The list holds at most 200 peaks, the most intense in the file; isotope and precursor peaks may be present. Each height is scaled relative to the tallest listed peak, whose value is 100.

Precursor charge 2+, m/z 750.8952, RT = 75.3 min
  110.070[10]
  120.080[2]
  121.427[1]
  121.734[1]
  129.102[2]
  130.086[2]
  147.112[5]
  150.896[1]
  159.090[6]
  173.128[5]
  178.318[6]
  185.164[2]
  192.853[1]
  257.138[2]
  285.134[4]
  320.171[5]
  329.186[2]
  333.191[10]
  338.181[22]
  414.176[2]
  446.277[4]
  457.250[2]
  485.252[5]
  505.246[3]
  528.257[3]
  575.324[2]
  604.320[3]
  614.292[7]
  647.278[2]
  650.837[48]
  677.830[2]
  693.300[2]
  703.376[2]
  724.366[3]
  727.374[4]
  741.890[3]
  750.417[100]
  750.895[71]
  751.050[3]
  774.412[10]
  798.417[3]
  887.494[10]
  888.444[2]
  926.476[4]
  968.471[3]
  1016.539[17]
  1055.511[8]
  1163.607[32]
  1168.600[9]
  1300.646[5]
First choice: SLHFEIAQELWK, near certain
PTMs: none | Monoisotopic mass: 1499.7773 Da | Bonds covered: 10 of 11 | Residues whose order the peaks leave open: S1-L2
Annotated peaks:
- 110.070: Imm-H
- 120.080: Imm-F
- 129.102: y1-H2O
- 130.086: y1-NH3
- 147.112: y1
- 159.090: Imm-W
- 173.128: a2
- 257.138: int HF-CO
- 285.134: int HF
- 320.171: b3-H2O
- 333.191: y2
- 338.181: b3
- 414.176: int HFE
- 446.277: y3
- 485.252: b4
- 528.257: b9²⁺
- 575.324: y4
- 614.292: b5
- 650.837: y10²⁺
- 677.830: b11²⁺
- 703.376: y5
- 727.374: b6
- 741.890: precursor-H2O²⁺
- 750.895: precursor²⁺
- 774.412: y6
- 798.417: b7
- 887.494: y7
- 926.476: b8
- 1016.539: y8
- 1055.511: b9
- 1163.607: y9
- 1168.600: b10
- 1300.646: y10

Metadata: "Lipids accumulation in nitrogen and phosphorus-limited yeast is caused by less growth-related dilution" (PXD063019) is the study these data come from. The study covers Yarrowia lipolytica and Rhodotorula toruloides. Conditions of this sample: strain: IFO0880; material: cells; method: label-free data-dependent acquisition, Orbitrap Fusion Lumos. The digestion used trypsin. Fragmentation = HCD.